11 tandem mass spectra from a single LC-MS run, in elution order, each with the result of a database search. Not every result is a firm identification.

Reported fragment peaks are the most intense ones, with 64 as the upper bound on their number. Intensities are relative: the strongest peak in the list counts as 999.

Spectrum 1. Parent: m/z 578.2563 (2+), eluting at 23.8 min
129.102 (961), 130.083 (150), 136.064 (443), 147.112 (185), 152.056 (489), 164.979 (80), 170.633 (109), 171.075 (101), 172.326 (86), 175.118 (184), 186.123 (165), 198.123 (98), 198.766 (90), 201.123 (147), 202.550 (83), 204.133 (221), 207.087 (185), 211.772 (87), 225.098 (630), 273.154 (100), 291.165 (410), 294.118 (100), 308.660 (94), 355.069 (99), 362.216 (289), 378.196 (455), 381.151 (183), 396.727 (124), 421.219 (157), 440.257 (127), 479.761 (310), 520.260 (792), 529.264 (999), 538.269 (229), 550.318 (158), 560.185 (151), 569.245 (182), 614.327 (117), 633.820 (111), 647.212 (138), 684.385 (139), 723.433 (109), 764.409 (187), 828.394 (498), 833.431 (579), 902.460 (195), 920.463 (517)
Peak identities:
y1 +K: 147.11
y2 +G: 204.13
y3 +S: 291.17
y4 +S: 378.20
y8: 764.41
b2 +HS: 225.10
y1-H2O: 129.10
y2-H2O: 186.12
y3-H2O: 273.15
y9-H3PO4: 833.43
y10-H3PO4: 920.46
b2-H2O: 207.09
b3-H3PO4: 294.12
b4-H3PO4: 381.15
b5-H2O: 560.19
b6-H2O: 647.21
prec-H3PO4²⁺: 529.26
prec-H2O²⁺: 569.25
internal SL: 201.12
Interpretation: HSS[Phospho]SVSLSSGK
Confidence in the match: probable
Runners-up: HSSS[Phospho]VSLSSGK, outside chance
The doubt is over which residue is modified.
Precursor error: +1.0 ppm
Matched intensity: 54%

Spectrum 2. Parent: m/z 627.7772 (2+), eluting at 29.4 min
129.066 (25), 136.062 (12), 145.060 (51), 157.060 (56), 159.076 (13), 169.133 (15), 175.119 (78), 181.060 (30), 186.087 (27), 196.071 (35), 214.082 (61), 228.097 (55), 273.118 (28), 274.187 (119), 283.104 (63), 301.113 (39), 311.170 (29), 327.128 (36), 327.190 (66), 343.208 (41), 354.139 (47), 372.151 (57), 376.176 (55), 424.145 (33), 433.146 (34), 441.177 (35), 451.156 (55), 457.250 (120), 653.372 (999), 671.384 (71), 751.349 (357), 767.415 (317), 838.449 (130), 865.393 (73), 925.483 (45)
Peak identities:
y1 +R: 175.12
y2 +V: 274.19
y6: 751.35
y6²⁺: 376.18
y7 +N: 865.39
b2 +GS: 145.06
y3-H3PO4: 343.21
y4-H3PO4: 457.25
y6-H3PO4: 653.37
y6-H3PO4²⁺: 327.19
y7-H3PO4: 767.42
y8-H3PO4: 838.45
y9-H3PO4: 925.48
b3-H2O: 214.08
b4-H2O: 301.11
b5-H2O: 372.15
internal SA: 159.08
internal AN: 186.09
internal SAN: 273.12
internal NPV: 311.17
Interpretation: GSSSANPVNS[Phospho]VR
Confidence in the match: secure
Runners-up: none close
Precursor error: -0.2 ppm
Matched intensity: 82%

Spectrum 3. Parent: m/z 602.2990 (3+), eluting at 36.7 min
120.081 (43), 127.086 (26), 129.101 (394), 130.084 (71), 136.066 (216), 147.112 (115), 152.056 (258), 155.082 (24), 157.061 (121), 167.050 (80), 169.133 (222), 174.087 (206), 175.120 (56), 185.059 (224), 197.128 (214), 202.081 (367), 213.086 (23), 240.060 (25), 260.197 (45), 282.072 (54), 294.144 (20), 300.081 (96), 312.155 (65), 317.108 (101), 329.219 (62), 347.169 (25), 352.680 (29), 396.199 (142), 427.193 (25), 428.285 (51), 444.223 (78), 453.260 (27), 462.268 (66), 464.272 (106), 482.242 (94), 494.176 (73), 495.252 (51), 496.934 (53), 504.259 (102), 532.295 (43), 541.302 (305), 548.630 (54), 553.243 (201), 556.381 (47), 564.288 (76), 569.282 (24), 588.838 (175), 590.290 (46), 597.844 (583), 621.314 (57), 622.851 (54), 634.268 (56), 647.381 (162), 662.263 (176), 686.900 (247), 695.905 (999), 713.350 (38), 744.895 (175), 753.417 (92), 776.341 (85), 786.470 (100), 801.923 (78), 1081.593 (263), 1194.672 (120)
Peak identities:
y1 +K: 147.11
y2 +L: 260.20
y3 +S[Phospho]: 427.19
y10²⁺: 590.29
y13²⁺ +PVI: 744.90
y13³⁺: 496.93
y15³⁺ +SD: 564.29
b2 +NS: 202.08
b3 +D: 317.11
y1-H2O: 129.10
y3-H3PO4: 329.22
y4-H3PO4: 428.29
y5-H3PO4: 556.38
y7-H3PO4: 786.47
y8-H3PO4²⁺: 462.27
y10-H3PO4: 1081.59
y10-H3PO4²⁺: 541.30
y11-H3PO4: 1194.67
y11-H3PO4²⁺: 597.84
y12-H3PO4²⁺: 647.38
y13-H3PO4²⁺: 695.91
y14-H3PO4²⁺: 753.42
b3-NH3: 300.08
a2: 174.09
internal PV-CO: 169.13
internal PV: 197.13
internal DP: 213.09
internal DPV: 312.16
Interpretation: NSDPVIGTHTEKVS[Phospho]LK
Confidence in the match: secure
Runners-up: none close
Precursor error: -0.9 ppm
Matched intensity: 61%

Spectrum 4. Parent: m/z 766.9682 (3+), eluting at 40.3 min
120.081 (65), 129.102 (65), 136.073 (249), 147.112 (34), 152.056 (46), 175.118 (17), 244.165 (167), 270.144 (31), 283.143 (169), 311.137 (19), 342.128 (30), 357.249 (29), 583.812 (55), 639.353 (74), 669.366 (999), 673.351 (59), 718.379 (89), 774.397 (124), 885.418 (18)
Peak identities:
y1 +K: 147.11
y2 +P: 244.17
y3 +L: 357.25
y6 +SND: 673.35
y7 +T: 774.40
b2 +YF: 311.14
y1-H2O: 129.10
a2: 283.14
imm(F): 120.08
imm(Y): 136.07
Interpretation: YFDNKDDDS[Phospho]DTETSNDLPK
Confidence in the match: favoured
Runners-up: YFDNKDDDSDT[Phospho]ETSNDLPK, outside chance
The doubt is over which residue is modified.

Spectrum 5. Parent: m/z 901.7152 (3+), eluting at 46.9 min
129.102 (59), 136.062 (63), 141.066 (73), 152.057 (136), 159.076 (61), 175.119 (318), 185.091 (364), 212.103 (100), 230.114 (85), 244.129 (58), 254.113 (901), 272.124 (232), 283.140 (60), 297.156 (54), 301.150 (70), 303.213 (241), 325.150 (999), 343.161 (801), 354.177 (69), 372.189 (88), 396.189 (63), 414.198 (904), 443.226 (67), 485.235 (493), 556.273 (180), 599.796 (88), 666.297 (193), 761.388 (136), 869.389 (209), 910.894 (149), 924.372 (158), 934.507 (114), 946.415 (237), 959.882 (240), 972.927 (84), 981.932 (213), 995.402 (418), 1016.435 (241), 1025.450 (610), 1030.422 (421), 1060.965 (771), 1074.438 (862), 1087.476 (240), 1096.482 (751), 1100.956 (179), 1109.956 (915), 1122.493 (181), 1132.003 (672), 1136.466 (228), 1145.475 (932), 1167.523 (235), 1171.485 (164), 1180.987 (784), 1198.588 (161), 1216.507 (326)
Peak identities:
y1 +R: 175.12
y2 +K: 303.21
y8: 761.39
y13: 1198.59
y13²⁺: 599.80
b3 +AAS: 230.11
b4 +A: 301.15
b5 +A: 372.19
b6 +A: 443.23
b3-H2O: 212.10
b4-H2O: 283.14
b5-H2O: 354.18
Interpretation: AASAAAASAAAASAAS[Phospho]GS[Phospho]PGPGEGSAGGEKR
Confidence in the match: outside chance
Runners-up: AASAAAAS[Phospho]AAAASAASGS[Phospho]PGPGEGSAGGEKR, outside chance; AASAAAASAAAAS[Phospho]AASGS[Phospho]PGPGEGSAGGEKR, outside chance; AASAAAAS[Phospho]AAAASAAS[Phospho]GSPGPGEGSAGGEKR, outside chance
The doubt is over which residue is modified.

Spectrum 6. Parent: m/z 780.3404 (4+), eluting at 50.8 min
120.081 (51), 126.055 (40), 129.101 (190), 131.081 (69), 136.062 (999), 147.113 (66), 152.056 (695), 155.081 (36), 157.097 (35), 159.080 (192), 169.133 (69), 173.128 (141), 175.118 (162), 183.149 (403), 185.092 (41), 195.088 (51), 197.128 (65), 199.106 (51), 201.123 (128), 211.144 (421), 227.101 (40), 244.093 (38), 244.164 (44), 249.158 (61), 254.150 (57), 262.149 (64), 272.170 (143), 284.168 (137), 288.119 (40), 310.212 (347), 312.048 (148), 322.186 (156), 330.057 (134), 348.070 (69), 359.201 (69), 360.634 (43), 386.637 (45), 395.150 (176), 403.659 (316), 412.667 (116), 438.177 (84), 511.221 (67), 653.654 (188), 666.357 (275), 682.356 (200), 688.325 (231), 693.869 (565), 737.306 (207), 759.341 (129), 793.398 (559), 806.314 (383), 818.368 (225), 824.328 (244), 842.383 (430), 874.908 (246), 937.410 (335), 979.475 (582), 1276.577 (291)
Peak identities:
y1 +K: 147.11
y2 +H: 284.17
y6: 666.36
b2 +GH: 195.09
b4 +NE: 438.18
b7 +GNQ: 737.31
b8 +S: 824.33
b8²⁺: 412.67
b9 +L: 937.41
y1-H2O: 129.10
y15-H3PO4²⁺: 842.38
b7-NH3²⁺: 360.63
b8-H2O: 806.31
b8-H2O²⁺: 403.66
internal GPV: 254.15
internal SAE: 288.12
internal PIV: 310.21
Interpretation: GHNEGNQSLISAEPIVVS[Phospho]S[Phospho]DEEGPVEHK
Confidence in the match: favoured
Runners-up: GHNEGNQSLIS[Phospho]AEPIVVS[Phospho]SDEEGPVEHK, outside chance
The doubt is over which residue is modified.

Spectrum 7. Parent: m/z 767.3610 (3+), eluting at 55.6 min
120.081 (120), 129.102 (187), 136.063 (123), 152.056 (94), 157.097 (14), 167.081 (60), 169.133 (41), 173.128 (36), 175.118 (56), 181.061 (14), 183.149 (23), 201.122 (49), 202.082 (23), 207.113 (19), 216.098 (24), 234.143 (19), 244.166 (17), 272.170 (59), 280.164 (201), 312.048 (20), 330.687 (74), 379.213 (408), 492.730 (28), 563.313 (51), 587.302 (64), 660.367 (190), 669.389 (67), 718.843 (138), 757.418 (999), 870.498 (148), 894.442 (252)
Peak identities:
y1 +R: 175.12
y5: 563.31
y6 +P: 660.37
y6²⁺: 330.69
y7 +P: 757.42
y7²⁺: 379.21
y8 +L: 870.50
b2 +SQ: 216.10
b9-H3PO4²⁺: 492.73
internal SI-CO: 173.13
internal SI: 201.12
internal NS: 202.08
imm(F): 120.08
Interpretation: SQS[Phospho]FSHSIQNSFLPPSSITR
Confidence in the match: outside chance
Runners-up: SQSFSHS[Phospho]IQNSFLPPSSITR, outside chance; SQSFS[Phospho]HSIQNSFLPPSSITR, outside chance
The doubt is over which residue is modified.

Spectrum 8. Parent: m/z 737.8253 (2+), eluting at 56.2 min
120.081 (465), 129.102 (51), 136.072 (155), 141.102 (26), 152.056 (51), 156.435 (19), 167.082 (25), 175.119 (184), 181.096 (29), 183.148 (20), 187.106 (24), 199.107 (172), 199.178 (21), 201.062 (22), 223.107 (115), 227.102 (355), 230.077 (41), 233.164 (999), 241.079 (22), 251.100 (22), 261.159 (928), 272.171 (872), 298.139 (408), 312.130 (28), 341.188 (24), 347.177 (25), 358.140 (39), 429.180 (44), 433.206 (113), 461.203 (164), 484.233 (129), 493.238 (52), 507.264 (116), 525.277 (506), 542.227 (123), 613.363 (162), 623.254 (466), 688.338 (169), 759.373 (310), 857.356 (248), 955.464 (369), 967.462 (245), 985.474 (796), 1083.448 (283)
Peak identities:
y1 +R: 175.12
y2 +P: 272.17
y5 +PSS[Phospho]: 623.25
y7 +AY: 857.36
y7²⁺: 429.18
y9 +PE: 1083.45
y9²⁺: 542.23
b2 +FL: 261.16
y3-H3PO4: 341.19
y5-H3PO4: 525.28
y6-H3PO4: 688.34
y7-H3PO4: 759.37
y9-H3PO4: 985.47
y9-H3PO4²⁺: 493.24
a2: 233.16
internal PE-CO: 199.11
internal PE: 227.10
internal PEA: 298.14
internal MPE: 358.14
internal PEAY: 461.20
imm(F): 120.08
Interpretation: FLMPEAYPSS[Phospho]PR
Confidence in the match: probable
Runners-up: none close
Precursor error: -0.2 ppm
Matched intensity: 81%

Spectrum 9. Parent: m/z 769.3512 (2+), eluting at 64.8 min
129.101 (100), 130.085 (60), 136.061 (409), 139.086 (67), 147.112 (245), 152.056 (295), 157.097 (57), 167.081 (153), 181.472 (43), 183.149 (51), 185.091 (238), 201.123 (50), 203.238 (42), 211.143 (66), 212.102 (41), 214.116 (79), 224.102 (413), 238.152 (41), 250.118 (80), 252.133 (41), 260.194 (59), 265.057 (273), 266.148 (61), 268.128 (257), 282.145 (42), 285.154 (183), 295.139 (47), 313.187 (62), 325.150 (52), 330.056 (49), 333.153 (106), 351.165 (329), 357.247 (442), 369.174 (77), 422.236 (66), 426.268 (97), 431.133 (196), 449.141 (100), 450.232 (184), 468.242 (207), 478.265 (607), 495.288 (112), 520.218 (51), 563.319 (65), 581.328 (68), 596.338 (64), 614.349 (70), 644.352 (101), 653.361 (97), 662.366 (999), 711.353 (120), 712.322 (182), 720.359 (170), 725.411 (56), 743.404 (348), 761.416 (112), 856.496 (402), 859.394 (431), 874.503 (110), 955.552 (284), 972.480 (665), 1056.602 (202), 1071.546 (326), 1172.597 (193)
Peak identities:
y1 +K: 147.11
y2 +I: 260.19
y3 +P: 357.25
y6 +TSS[Phospho]: 712.32
y7 +F: 859.39
y8 +L: 972.48
y9 +V: 1071.55
y10 +T: 1172.60
b2 +S[Phospho]P: 265.06
y1-H2O: 129.10
y1-NH3: 130.09
y4-H3PO4: 426.27
y6-H3PO4: 614.35
y7-H3PO4: 761.42
y8-H3PO4: 874.50
b2-H3PO4: 167.08
b3-H3PO4: 268.13
b4-H3PO4: 369.17
b4-H2O: 449.14
b5-H3PO4: 468.24
b6-H3PO4: 581.33
prec-H3PO4²⁺: 720.36
Interpretation: S[Phospho]PTTVLFTSS[Phospho]PIK
Confidence in the match: probable
Runners-up: none close
Precursor error: +0.0 ppm
Matched intensity: 39%

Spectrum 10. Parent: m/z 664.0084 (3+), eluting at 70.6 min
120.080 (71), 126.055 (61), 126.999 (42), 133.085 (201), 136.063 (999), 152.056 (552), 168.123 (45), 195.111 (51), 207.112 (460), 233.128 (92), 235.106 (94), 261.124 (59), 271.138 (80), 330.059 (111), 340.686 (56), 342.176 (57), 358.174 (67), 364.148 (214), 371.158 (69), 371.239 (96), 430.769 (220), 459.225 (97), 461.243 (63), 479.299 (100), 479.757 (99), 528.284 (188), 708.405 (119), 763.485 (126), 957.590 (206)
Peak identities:
y3 +PVR: 371.24
y8²⁺: 479.76
y9²⁺ +P: 528.28
b2 +SF: 235.11
b3 +E: 364.15
y7-H3PO4: 763.49
y8-H3PO4²⁺: 430.77
y9-H3PO4: 957.59
y9-H3PO4²⁺: 479.30
y13-H3PO4²⁺: 708.41
b4-H2O: 459.23
a2: 207.11
internal PP: 195.11
internal PY-CO: 233.13
internal PY: 261.12
internal PPY: 358.17
imm(F): 120.08
Interpretation: SFELPPYTPPPILS[Phospho]PVR
Confidence in the match: probable
Runners-up: none close
Precursor error: +1.1 ppm
Matched intensity: 50%

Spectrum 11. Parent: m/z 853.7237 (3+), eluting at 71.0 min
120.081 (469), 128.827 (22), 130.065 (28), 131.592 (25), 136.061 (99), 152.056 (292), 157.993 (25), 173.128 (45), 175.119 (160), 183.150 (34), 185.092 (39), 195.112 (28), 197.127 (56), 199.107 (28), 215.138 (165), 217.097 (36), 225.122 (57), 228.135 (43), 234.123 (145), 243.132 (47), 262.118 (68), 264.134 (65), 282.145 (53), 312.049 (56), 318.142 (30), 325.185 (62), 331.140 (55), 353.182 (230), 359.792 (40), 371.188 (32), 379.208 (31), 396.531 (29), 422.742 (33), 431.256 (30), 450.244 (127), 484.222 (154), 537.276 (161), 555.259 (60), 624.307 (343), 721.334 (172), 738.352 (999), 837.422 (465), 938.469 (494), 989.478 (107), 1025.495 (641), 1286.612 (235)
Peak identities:
y1 +R: 175.12
y3 +GF: 379.21
y4 +A: 450.24
y5 +S: 537.28
y6 +S: 624.31
y7 +N: 738.35
y8 +V: 837.42
y9 +T: 938.47
y10 +S: 1025.50
y12 +NF: 1286.61
b2 +EL: 243.13
b4 +GA: 371.19
y7-NH3: 721.33
b2-H2O: 225.12
b3-H2O: 282.15
b4-H2O: 353.18
b5-H2O: 484.22
b6-H2O: 555.26
a2: 215.14
internal IN: 228.14
internal NF-CO: 234.12
internal NF: 262.12
internal GAMA: 331.14
imm(F): 120.08
Interpretation: ELGAMAFS[Phospho]TTAINFSTVNSSAGFR
Confidence in the match: uncertain
Runners-up: ELGAMAFSTT[Phospho]AINFSTVNSSAGFR, outside chance; ELGAMAFST[Phospho]TAINFSTVNSSAGFR, outside chance
The doubt is over which residue is modified.

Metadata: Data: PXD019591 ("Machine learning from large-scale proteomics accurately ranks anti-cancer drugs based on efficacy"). The sample was prepared from Homo sapiens. Experimental condition: material: cancer cell line. Protein digestion was performed with trypsin. The peptides were measured on Q Exactive Plus.